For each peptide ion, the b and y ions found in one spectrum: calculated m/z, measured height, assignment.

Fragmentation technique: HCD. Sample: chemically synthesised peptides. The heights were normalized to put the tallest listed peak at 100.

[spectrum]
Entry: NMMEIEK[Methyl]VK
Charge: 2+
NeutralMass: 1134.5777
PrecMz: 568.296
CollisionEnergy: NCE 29
m/z | INTENSITY % | annotation
147.11 | 11 | y1
246.09 | 47 | b2
246.18 | 3 | y2
377.13 | 19 | b3
388.29 | 11 | y3
445.75 | 19 | y7++
506.17 | 10 | b4
511.27 | 31 | y8++
517.33 | 15 | y4
619.26 | 1 | b5
630.42 | 30 | y5
759.46 | 55 | y6
890.50 | 100 | y7
989.48 | 10 | b8
1021.54 | 6 | y8

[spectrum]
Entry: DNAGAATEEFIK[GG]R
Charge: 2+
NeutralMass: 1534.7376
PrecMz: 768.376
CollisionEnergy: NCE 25
m/z | INTENSITY % | annotation
175.12 | 15 | y1
230.08 | 32 | b2
301.11 | 21 | b3
358.14 | 19 | b4
417.26 | 24 | y2
429.17 | 30 | b5
500.21 | 20 | b6
530.34 | 14 | y3
554.29 | 6 | y8++
589.81 | 4 | y9++
601.26 | 8 | b7
618.32 | 27 | y10++
653.84 | 36 | y11++
677.41 | 21 | y4
710.86 | 16 | y12++
806.45 | 32 | y5
935.49 | 52 | y6
1036.54 | 92 | y7
1107.58 | 100 | y8
1119.50 | 5 | b11
1178.62 | 23 | y9
1235.64 | 45 | y10
1306.68 | 9 | y11
1361.63 | 10 | b12

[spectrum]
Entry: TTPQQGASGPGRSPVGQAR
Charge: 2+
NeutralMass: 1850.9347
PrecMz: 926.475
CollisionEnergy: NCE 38
m/z | INTENSITY % | annotation
175.12 | 67 | y1
203.10 | 10 | b2
246.16 | 11 | y2
374.21 | 3 | y3
431.24 | 20 | y4
512.79 | 10 | y10++
541.30 | 24 | y11++
584.81 | 12 | y12++
620.33 | 5 | y13++
627.36 | 51 | y6
648.84 | 11 | y14++
712.87 | 6 | y15++
714.39 | 46 | y7
825.43 | 100 | y17++
875.95 | 17 | y18++
1138.56 | 9 | b12
1225.59 | 5 | b13
1649.85 | 5 | y17

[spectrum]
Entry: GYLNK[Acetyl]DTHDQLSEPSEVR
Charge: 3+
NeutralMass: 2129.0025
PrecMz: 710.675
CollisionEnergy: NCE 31
m/z | INTENSITY % | annotation
175.12 | 11 | y1
221.09 | 37 | b2
274.19 | 20 | y2
294.16 | 21 | y5++
334.18 | 9 | b3
448.22 | 2 | b4
490.26 | 7 | y4
587.31 | 97 | y5
607.78 | 2 | b10++
618.32 | 2 | b5
648.81 | 11 | y11++
699.34 | 20 | y12++
716.36 | 21 | y6
756.85 | 18 | y13++
803.39 | 60 | y7
841.90 | 39 | y14++
898.92 | 100 | y15++
916.47 | 24 | y8
955.47 | 66 | y16++
1044.53 | 16 | y9
1159.56 | 20 | y10
1214.54 | 3 | b10
1296.62 | 7 | y11
1397.67 | 6 | y12
1512.69 | 7 | y13

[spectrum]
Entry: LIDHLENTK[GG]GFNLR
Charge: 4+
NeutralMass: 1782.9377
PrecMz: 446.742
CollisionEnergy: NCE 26
m/z | INTENSITY % | annotation
175.12 | 5 | y1
227.18 | 7 | b2
275.16 | 1 | y4++
288.20 | 7 | y2
361.20 | 2 | b6++
393.54 | 2 | b9+++
402.25 | 20 | y3
412.55 | 1 | b10+++
424.74 | 10 | y6++
468.74 | 4 | b8++
475.26 | 11 | y7++
479.26 | 6 | b4
481.59 | 4 | y11+++
519.93 | 44 | y12+++
532.29 | 4 | y8++
549.31 | 16 | y4
557.63 | 42 | y13+++
592.35 | 2 | b5
596.81 | 4 | y9++
606.34 | 100 | y5
653.35 | 4 | y10++
721.39 | 4 | b6
721.88 | 3 | y11++
779.39 | 4 | y12++
835.43 | 4 | b7
848.47 | 4 | y6
936.48 | 2 | b8
949.52 | 1 | y7

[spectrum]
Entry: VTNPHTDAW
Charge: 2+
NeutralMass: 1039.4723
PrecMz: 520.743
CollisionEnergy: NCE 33
m/z | INTENSITY % | annotation
201.12 | 90 | b2
205.10 | 65 | y1
276.13 | 14 | y2
315.17 | 5 | b3
492.21 | 4 | y4
549.28 | 6 | b5
629.27 | 87 | y5
650.33 | 5 | b6
726.32 | 100 | y6
765.35 | 24 | b7
836.39 | 30 | b8
840.36 | 39 | y7
941.41 | 60 | y8

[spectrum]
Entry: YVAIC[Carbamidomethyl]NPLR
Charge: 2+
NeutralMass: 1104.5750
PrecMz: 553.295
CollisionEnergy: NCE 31
m/z | INTENSITY % | annotation
175.12 | 37 | y1
263.14 | 40 | b2
330.17 | 7 | y5++
334.18 | 16 | b3
385.26 | 7 | y3
386.71 | 2 | y6++
499.30 | 10 | y4
659.33 | 42 | y5
772.41 | 25 | y6
843.45 | 100 | y7
942.52 | 8 | y8